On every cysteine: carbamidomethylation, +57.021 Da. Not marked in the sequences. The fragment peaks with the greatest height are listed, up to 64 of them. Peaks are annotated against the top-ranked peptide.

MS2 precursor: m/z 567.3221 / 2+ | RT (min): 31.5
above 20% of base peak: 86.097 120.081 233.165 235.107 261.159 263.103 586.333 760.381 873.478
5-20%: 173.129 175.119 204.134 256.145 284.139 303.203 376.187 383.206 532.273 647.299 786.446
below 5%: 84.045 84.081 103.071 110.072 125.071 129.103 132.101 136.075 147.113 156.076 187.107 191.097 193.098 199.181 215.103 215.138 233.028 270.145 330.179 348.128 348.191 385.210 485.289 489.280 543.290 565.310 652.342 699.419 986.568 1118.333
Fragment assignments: 84.081 -> K-NH3 immonium, 86.097 -> L/I immonium, 120.081 -> F immonium, 129.103 -> y1-H2O, 147.113 -> y1, 187.107 -> y2-NH3, 204.134 -> y2, 233.165 -> a2, 256.145 -> int. PW-CO, 261.159 -> b2, 284.139 -> int. PW, 303.203 -> y3, 330.179 -> b3-H2O, 348.191 -> b3, 383.206 -> int. PWV, 385.210 -> y7-NH3^2, 489.280 -> y4, 586.333 -> y5, 699.419 -> y6, 786.446 -> y7, 873.478 -> y8, 986.568 -> y9
Possible sequences:
#1 FLSSLPWVGK (99%)
Modifications: none
Elemental formula: C56H84N12O13
Calculated monoisotopic mass: 1132.6281 Da
Matched intensity: 76%
Protein match: Nuclear cap-binding protein subunit 1 (NCBP1, Q09161)
Location: 173-182

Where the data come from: Source organism: Homo sapiens. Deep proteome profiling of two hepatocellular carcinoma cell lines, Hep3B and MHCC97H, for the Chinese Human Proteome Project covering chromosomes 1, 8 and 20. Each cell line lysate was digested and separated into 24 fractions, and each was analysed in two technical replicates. Fragmentation type: HCD.